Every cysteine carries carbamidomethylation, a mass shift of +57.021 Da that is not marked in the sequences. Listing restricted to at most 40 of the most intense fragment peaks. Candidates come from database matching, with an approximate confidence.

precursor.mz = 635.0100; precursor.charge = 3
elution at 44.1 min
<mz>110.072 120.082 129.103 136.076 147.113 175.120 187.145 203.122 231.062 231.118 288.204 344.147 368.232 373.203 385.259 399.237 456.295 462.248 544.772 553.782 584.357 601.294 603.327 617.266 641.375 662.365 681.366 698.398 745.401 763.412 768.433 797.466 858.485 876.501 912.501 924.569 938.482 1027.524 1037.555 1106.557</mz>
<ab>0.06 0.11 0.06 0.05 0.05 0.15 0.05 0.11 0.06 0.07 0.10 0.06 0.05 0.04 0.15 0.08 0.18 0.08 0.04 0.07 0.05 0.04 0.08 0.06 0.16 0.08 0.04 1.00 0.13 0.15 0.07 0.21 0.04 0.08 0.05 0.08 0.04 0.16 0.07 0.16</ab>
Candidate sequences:
#1 PGHVSLTLWDVGGQAPLR [highly likely, 90%]
PTMs: none; Share of listed intensity explained: 60%; Taxon: Homo sapiens; Neutral mass: 1902.008 Da; Stretches of unproven order: P1-W9
Peak identities: 175.12 (y1) | 288.20 (y2) | 385.26 (y3) | 456.30 (y4) | 584.36 (y5) | 641.38 (y6) | 698.40 (y7) | 797.47 (y8) | 399.24 (y8++) | 912.50 (y9) | 1106.56 (b10) | 553.78 (b10++) | 603.33 (b11++) | 368.23 (y3-NH3) | 681.37 (y7-NH3) | 373.20 (b4-H2O) | 110.07 (imm. H)

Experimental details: The biological source of the sample is Homo sapiens. For these spectra the fragmentation method was HCD.